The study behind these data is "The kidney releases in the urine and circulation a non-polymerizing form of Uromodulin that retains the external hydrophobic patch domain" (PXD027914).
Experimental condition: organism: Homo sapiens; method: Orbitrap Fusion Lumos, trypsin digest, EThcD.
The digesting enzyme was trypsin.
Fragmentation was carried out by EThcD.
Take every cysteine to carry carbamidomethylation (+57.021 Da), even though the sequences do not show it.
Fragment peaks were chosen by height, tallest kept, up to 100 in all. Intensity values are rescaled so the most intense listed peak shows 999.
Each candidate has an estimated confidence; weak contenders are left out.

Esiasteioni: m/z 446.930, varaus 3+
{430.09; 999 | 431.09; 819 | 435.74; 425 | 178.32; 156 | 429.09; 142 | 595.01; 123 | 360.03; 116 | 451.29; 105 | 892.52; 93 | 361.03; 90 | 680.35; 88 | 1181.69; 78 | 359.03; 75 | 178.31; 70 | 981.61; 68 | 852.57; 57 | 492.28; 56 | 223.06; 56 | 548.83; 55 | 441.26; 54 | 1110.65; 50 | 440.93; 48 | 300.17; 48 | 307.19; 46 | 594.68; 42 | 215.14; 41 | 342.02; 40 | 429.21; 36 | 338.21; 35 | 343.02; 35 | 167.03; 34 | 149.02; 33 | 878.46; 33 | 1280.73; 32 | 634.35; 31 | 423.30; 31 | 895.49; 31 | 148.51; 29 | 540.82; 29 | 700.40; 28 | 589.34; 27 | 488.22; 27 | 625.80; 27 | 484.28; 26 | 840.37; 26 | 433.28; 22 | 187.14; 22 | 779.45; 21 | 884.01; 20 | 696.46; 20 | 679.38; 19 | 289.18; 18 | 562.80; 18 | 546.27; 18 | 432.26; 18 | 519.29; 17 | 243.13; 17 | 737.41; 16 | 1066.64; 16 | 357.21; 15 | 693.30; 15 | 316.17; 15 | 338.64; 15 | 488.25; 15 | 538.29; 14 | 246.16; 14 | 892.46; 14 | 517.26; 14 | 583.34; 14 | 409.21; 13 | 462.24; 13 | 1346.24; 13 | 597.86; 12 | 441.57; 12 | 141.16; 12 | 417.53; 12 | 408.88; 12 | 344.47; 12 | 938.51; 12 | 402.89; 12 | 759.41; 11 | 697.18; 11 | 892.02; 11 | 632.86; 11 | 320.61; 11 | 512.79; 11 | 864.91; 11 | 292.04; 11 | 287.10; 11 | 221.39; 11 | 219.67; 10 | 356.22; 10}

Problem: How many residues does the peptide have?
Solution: It contains 11 residues.

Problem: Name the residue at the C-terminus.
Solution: Arginine (R)

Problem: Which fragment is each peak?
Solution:
* 215.14 = a2
* 243.13 = b2
* 246.16 = y2
* 338.21 = b3-H2O
* 356.22 = b3
* 435.74 = y7^2+
* 440.93 = parent-H2O^3+
* 441.26 = parent-H2O^3+ M+1
* 451.29 = b4-H2O
* 484.28 = z8^2+
* 488.22 = z4
* 492.28 = y8^2+
* 540.82 = z9^2+
* 548.83 = y9^2+
* 696.46 = c6
* 852.57 = c7
* 981.61 = c8
* 1110.65 = c9
* 1181.69 = c10

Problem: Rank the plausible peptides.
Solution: ELLLPLREEAR (0.99)

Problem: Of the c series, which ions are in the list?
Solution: c6, c7, c8, c9 and c10.

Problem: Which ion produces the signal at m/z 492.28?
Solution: Ion: y8^2+. m/z: 492.28. Corresponds to the last 8 residues (LPLREEAR), charge 2+.